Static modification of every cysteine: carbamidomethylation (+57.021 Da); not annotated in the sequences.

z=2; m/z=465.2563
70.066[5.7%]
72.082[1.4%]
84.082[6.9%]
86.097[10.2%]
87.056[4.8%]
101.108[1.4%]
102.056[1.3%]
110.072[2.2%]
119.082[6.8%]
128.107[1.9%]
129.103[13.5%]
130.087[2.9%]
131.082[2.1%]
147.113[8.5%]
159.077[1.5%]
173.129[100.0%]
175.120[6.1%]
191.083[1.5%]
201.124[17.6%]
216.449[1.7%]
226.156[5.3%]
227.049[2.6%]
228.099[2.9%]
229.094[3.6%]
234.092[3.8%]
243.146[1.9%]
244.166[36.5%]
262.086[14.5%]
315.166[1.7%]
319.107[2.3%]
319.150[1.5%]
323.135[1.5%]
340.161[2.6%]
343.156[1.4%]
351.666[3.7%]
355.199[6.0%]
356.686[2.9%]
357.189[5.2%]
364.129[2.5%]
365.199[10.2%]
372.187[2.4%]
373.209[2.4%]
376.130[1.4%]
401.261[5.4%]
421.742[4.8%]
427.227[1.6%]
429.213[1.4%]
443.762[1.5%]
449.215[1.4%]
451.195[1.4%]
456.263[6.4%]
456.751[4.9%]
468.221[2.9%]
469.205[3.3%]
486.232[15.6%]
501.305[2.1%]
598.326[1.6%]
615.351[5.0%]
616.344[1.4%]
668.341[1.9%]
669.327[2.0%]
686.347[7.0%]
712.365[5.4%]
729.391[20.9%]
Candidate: SINNKEPK (prob. 99%)
PTMs: none; Elemental formula: C39H68N12O14; Mass error: +0.3 ppm; Matched intensity: 77%; Bonds covered: 7 of 7; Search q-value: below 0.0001; Source protein: fructose-bisphosphate aldolase (Esi_0138_0072, D7FJY2); Residues: 27-34; Stretches of unproven order: none
Assignments: y1 147.113; y2 244.166; y3 373.209; y4 501.305; y5 615.351; y6 729.391; y6(2+) 365.199; y7(2+) 421.742; b2 201.124; b3 315.166; b4 429.213; b6 686.347; y1-H2O 129.103; y1-NH3 130.087; y2-H2O 226.156; y3-H2O 355.199; y5-NH3 598.326; y6-NH3 712.365; y6-NH3(2+) 356.686; b6-H2O 668.341; b6-NH3 669.327; a2 173.129; int NN 229.094; int NK 243.146; int NNK 357.189; int NKE 372.187; int NNKE 486.232; imm. P 70.066; imm. K-NH3 84.082; imm. L/I 86.097; imm. N 87.056; imm. K 101.108; imm. E 102.056

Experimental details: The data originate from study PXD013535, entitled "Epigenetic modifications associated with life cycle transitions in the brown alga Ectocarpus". Organism(s): Ectocarpus siliculosus. Experimental condition: strain: Ec32; material: histones from isolated nuclei; extract: acid-extracted histones, SDS-PAGE gel band, protease digest. Protease: trypsin. Fragment spectra were generated by HCD and measured on Q Exactive HF-X.